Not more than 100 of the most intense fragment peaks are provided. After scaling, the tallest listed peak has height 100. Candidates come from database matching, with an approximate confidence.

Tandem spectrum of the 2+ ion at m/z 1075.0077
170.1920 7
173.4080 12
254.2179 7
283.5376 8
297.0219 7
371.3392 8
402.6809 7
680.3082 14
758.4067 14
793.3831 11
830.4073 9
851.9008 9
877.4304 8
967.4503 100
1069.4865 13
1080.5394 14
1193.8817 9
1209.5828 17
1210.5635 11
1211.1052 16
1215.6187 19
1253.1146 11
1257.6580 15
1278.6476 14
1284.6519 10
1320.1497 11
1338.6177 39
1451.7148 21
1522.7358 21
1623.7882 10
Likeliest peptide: TGYGFTALEEIPSFGC(cam)LMR, highly likely, 90%
Chemical formula: C96H145N23O29S2 | Monoisotopic mass: 2148.0020 Da | Precursor mass error: -0.5 ppm | Intensity explained: 57% | Bond coverage: 7 of 18 | Protein match: Aerobic cobaltochelatase subunit CobN (cobN, A0A0D8FQX3) | Species: Ferrimicrobium acidiphilum | Neutral mass: 2148.001 Da
Labelled peaks: 680.3082 -> b7-H2O, 793.3831 -> b8-H2O, 877.4304 -> y15-NH3++, 967.4503 -> y8, 1069.4865 -> b10, 1080.5394 -> y9, 1209.5828 -> y10, 1338.6177 -> y11, 1451.7148 -> y12, 1522.7358 -> y13, 1623.7882 -> y14

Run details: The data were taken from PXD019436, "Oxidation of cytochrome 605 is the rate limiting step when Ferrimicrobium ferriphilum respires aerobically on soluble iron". The specimen is from Ferrimicrobium acidiphilum DSM 19497. Conditions of this sample: strain: DSM 19497; material: cells. The protease here was trypsin. Measured on Orbitrap Fusion (HCD).